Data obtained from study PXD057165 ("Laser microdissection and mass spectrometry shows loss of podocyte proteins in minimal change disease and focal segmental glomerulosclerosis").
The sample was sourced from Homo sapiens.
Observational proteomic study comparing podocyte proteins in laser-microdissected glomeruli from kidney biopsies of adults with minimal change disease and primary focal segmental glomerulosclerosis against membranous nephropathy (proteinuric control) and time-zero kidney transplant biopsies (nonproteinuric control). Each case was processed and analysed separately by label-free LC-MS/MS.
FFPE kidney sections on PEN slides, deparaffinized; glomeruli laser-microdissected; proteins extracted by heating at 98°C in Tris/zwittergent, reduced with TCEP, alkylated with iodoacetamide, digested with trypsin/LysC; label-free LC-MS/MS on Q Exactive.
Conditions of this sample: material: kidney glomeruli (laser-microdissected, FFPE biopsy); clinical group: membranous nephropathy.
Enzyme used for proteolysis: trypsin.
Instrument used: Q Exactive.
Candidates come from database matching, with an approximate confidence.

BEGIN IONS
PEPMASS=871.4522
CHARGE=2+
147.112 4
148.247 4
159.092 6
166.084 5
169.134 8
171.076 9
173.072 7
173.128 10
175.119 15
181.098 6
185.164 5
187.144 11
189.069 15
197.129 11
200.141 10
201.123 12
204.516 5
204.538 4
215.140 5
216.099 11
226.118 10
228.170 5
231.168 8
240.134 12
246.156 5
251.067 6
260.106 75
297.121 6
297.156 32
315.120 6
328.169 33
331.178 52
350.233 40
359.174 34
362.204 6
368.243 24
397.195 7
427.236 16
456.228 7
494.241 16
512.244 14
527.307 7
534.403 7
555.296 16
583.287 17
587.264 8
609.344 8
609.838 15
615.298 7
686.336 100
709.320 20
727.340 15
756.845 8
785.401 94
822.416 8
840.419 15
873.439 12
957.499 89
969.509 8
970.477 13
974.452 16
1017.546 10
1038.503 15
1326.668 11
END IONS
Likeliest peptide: MGAVPVMVPAQSQAGSLV (0.90)
Molecular formula: C75H128N20O23S2
Precursor mass error: -0.2 ppm
Backbone bonds with an ion: 8 of 17
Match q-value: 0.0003
Taxon: Homo sapiens
Explained peaks: 686.336 is b7, 785.401 is b8, 957.499 is y10, 260.106 is b3, 331.178 is a4, 359.174 is b4, 328.169 is int PVM, 297.156 is int PAQ, 583.287 is int PAQSQA, 427.236 is int VPVM, 555.296 is b6, 189.069 is b2, 512.244 is int PAQSQ, 216.099 is int AGS, 231.168 is y2, 456.228 is b5